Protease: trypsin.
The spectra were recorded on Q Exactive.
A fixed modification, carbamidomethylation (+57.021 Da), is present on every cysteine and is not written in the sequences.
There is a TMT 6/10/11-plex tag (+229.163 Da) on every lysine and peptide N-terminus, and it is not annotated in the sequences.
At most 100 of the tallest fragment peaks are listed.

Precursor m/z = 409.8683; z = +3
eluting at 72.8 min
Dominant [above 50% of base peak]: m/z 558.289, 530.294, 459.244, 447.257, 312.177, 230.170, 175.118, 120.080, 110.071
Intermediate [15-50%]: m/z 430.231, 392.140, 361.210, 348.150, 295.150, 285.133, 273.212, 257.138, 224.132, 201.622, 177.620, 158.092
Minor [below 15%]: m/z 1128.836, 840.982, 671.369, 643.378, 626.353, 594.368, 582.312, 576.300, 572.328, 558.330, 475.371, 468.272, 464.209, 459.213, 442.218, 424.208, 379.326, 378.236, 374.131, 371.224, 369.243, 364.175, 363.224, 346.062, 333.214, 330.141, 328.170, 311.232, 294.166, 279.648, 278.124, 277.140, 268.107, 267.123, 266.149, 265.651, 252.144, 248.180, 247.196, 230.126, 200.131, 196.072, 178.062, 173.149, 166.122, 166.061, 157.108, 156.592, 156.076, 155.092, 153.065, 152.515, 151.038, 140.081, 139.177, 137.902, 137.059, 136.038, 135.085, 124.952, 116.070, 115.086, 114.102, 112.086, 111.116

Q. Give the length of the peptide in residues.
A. Residue count: 7.

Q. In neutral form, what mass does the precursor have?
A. (m/z − 1.00728) × 3 = 1226.583 Da.

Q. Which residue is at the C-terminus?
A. R, arginine.

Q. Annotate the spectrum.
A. 110.071: imm(H), 112.086: imm(R-NH3), 120.080: imm(F), 156.592: y2(2+), 157.108: y1-H2O, 158.092: y1-NH3, 175.118: y1, 230.126: y3(2+), 230.170: whole tag, 257.138: internal FH-CO, 285.133: internal FH, 294.166: y2-H2O, 295.150: y2-NH3, 312.177: y2, 333.214: a1, 361.210: b1, 430.231: b2-H3PO4, 442.218: y3-NH3, 459.244: y3, 558.289: b3-H3PO4, 572.328: y4, 671.369: b4-H3PO4

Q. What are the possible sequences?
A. {"MS(ph)QLFHR": "confident, 99%"}

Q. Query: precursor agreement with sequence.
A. The deviation from the calculated m/z of 409.8684 is -0.3 ppm.

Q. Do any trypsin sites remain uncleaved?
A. Missed cleavages: none.

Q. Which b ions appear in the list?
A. b1.

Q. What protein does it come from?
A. E3 ubiquitin-protein ligase TRIP12 (TRIP12, Q14669), residues 423 to 429.